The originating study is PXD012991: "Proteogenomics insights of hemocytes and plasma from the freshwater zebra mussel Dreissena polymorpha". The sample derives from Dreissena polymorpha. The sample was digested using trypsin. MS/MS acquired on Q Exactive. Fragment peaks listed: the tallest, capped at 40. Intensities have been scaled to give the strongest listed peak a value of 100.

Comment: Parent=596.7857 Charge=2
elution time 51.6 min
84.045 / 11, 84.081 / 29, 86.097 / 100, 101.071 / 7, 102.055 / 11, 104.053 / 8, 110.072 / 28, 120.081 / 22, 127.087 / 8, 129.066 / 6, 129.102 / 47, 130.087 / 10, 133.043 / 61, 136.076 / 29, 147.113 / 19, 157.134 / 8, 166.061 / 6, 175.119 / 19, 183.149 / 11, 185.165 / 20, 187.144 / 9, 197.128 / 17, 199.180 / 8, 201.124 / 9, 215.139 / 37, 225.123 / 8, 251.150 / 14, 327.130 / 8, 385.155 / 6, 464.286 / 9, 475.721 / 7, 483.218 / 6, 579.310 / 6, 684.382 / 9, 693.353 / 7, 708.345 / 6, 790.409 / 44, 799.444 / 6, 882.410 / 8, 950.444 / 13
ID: EIC[Carbamidomethyl]PNDGFLK (confident, 99%)
Molecular formula: C52H81N13O17S; Precursor error: -2.1 ppm; Intensity explained: 65%; Backbone bonds with an ion: 6 of 9; Measured neutral mass: 1191.557 Da; Stretches of unproven order: E1-I2, G7-L9
Matched peaks: 84.05 (imm. E-H2O), 84.08 (imm. K-NH3), 86.10 (imm. L/I), 102.06 (a1), 120.08 (imm. F), 129.10 (y1-H2O), 130.09 (y1-NH3), 133.04 (imm. C(cam)), 147.11 (y1), 215.14 (a2), 225.12 (b2-H2O), 327.13 (int. PND), 385.16 (b3-H2O), 464.29 (y4), 475.72 (y8²⁺), 579.31 (y5), 693.35 (y6), 790.41 (y7), 950.44 (y8)